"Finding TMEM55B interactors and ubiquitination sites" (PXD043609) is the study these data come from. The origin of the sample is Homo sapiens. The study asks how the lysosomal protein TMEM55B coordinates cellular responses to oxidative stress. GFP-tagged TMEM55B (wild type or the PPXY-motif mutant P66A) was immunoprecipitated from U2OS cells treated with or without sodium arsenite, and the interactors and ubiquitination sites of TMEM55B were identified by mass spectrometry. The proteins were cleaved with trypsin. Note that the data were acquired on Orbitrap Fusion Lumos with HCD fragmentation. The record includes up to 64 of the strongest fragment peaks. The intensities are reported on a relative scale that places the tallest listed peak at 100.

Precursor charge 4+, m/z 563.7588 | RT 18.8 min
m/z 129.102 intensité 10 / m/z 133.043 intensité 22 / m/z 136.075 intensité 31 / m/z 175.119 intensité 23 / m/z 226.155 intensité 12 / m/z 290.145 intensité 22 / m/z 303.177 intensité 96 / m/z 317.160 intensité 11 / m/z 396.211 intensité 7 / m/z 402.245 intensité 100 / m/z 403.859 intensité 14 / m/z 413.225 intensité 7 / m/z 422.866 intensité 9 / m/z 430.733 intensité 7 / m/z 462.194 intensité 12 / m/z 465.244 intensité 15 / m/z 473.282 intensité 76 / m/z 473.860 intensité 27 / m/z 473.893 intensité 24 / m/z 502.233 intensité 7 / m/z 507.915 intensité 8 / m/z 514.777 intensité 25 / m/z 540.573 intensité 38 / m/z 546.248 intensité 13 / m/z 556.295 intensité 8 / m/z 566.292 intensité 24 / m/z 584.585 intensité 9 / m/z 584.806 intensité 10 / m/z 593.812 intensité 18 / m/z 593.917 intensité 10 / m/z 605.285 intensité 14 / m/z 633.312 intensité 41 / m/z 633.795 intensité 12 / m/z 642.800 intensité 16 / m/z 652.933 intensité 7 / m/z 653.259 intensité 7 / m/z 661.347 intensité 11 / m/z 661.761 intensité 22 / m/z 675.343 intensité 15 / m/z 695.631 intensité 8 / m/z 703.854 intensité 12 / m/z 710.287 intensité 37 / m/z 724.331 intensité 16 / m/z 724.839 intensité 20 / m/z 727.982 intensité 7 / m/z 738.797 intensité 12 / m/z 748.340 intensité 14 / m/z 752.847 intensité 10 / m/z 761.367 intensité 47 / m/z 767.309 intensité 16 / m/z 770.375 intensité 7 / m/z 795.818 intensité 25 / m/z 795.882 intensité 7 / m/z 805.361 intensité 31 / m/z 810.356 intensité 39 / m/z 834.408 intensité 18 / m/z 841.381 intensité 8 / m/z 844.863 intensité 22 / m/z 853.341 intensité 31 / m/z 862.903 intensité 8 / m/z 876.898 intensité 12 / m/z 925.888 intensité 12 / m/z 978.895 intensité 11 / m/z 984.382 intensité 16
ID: RGAQPGRHS(+79.97)VTGYGDC(+57.02)AVGAR
Probability: 0.98
Precursor mass error: -0.2 ppm
Explained intensity: 63%
Bond coverage: 10 of 20
Peak labels:
402.25,y4
303.18,y3
473.28,y5
761.37,b15-98(2+)
633.31,y6
810.36,b15(2+)
540.57,b15(3+)
136.08,Imm-Y
805.36,y8
514.78,b10-98(2+)
175.12,y1
133.04,Imm-C(cam)
724.84,b13(2+) M+1
593.81,b12-98(2+)
642.80,b12(2+)
724.33,b13(2+)
465.24,b9-98(2+)
675.34,b13-98(2+)
605.29,b11-18(2+)
748.34,y7
633.80,b12-18(2+)
876.90,b17-98(2+)
925.89,b17(2+)
703.85,b14-98(2+)
317.16,y6(2+)
752.85,b14(2+)
593.92,b16(3+)
841.38,b16-98(2+)
502.23,b14(3+)
430.73,b8(2+)
413.23,b4